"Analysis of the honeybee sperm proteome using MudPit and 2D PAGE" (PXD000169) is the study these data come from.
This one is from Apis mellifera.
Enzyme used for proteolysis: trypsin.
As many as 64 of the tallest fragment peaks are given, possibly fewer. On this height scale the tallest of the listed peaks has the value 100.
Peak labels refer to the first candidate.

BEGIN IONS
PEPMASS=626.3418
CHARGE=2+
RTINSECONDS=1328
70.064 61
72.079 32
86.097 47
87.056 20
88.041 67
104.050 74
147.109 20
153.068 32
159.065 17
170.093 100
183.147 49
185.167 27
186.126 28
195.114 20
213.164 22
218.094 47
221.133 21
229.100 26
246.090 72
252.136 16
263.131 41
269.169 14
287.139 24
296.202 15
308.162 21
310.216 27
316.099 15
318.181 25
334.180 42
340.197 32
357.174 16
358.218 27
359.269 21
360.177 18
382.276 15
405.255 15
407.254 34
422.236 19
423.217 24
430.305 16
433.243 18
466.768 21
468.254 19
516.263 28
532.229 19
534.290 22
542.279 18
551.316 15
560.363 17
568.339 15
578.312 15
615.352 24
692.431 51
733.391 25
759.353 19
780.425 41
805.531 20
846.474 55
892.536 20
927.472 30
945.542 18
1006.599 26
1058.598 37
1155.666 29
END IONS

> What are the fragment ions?
72.08 [V immonium], 86.10 [L/I immonium], 87.06 [a1], 147.11 [y1], 218.09 [a2], 246.09 [b2], 334.18 [internal VYA], 359.27 [y3], 430.31 [y4], 433.24 [internal VYAV], 692.43 [y6], 805.53 [y7], 892.54 [y8], 1006.60 [y9]

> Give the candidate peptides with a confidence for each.
NMNSLVYAVIK
Estimated probability: 99%
Next best: none in contention

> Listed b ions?
b2.

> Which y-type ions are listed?
y1, y3, y4, y6, y7, y8 and y9.

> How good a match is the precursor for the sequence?
With a calculated m/z of 626.3419, the error comes to -0.2 ppm.